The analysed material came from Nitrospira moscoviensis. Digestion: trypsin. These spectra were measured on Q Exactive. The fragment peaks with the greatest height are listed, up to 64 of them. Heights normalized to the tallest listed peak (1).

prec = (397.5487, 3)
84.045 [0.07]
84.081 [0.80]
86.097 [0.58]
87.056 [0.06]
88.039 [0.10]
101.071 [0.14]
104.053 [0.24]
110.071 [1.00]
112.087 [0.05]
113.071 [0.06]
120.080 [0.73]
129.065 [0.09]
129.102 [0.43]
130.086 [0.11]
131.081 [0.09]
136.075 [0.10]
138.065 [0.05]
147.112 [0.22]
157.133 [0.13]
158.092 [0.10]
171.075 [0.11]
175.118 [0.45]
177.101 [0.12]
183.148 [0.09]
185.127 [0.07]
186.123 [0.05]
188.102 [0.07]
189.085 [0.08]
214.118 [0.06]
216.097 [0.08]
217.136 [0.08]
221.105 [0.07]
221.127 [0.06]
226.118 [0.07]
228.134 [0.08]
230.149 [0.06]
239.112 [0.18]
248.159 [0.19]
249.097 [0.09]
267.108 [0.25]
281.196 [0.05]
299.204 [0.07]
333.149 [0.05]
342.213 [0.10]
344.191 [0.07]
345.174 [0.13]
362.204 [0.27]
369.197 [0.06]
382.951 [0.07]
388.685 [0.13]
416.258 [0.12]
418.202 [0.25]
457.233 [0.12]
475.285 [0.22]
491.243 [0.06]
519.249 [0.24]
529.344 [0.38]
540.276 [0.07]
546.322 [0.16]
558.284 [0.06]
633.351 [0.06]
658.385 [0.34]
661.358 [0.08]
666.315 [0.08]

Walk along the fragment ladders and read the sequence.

For the precursor at m/z 397.5487 in charge state 3+, the neutral mass is 1189.624 Da.

y-ion series, C-terminus onward, starting at 19.018 (water plus a proton):
y1 147.112: +128.094 = K
y2 248.159: +101.047 = T
y3 362.204: +114.045 = N
y4 475.285: +113.081 = L/I
y5 546.322: +71.037 = A
y6 633.351: +87.029 = S
Subtracting the last y ion from MH+: 557.28 = a gap of unknown composition

b ions read from the N-terminal end; the starting point is a proton (1.007):
b? 342.213: +341.206 = a gap of unknown composition
b? 457.233: +115.020 = D
b? 558.284: +101.051 = T

Sequence with mass gaps: [gap 341.206]DTSALNTK. I and L are not distinguished.

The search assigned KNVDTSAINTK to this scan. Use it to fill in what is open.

Gap 341.206 -> KNV (341.206)
Calculated mass 1189.630 Da; observed 1189.624 Da.

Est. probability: 99%
Fragment assignments: {"84.081": "K-NH3 immonium", "86.097": "L/I immonium", "87.056": "N immonium", "88.039": "D immonium", "113.071": "b(2)-H2O²⁺", "129.102": "y(1)-H2O", "130.086": "y(1)-NH3", "147.112": "y(1)", "226.118": "b(2)-NH3", "230.149": "y(2)-H2O", "248.159": "y(2)", "342.213": "b(3)", "344.191": "y(3)-H2O", "345.174": "y(3)-NH3", "362.204": "y(3)", "457.233": "b(4)", "475.285": "y(4)", "540.276": "b(5)-H2O", "546.322": "y(5)", "558.284": "b(5)", "633.351": "y(6)"}